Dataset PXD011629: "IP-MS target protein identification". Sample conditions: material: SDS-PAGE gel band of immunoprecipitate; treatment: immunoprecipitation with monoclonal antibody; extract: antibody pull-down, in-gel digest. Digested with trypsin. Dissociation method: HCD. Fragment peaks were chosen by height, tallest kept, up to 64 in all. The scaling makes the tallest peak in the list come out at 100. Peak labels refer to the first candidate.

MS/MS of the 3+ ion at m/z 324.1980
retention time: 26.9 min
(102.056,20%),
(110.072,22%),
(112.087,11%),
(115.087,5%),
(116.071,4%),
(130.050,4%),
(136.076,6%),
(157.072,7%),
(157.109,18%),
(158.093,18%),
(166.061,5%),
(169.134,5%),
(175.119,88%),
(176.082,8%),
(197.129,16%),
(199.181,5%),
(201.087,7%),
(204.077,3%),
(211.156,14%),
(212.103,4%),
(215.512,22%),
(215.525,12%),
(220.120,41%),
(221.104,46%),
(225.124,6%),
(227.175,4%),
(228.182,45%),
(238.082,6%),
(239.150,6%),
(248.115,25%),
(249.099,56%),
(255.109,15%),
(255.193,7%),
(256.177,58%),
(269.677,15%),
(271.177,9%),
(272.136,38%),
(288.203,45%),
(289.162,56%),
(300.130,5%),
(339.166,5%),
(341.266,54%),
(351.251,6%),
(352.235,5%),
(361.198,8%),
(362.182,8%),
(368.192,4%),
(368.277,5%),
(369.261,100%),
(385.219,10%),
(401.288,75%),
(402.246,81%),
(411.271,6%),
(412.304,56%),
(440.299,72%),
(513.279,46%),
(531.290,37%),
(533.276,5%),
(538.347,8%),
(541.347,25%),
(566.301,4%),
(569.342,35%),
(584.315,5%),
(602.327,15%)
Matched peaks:
ion	m/z
immonium E	102.06
immonium R-NH3	112.09
y1-H2O	157.11
y1-NH3	158.09
y1	175.12
internal AE	201.09
a2	228.18
b2-NH3	239.15
b2	256.18
y2-NH3	272.14
y2	289.16
a3	341.27
b3-H2O	351.25
b3-NH3	352.24
b3	369.26
y3-NH3	385.22
y3	402.25
a4	412.30
b4	440.30
y4-H2O	513.28
y4	531.29
a5	541.35
b5	569.34
y5-H2O	584.32
y5	602.33
Call: RVLAELNR
Confidence in the match: 99%
Modifications: none
Chemical formula: C41H75N15O12
Monoisotopic mass: 969.5720 Da
Precursor error: +0.2 ppm
Cleavages seen: 6 of 7
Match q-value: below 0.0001
Observed mass: 969.572 Da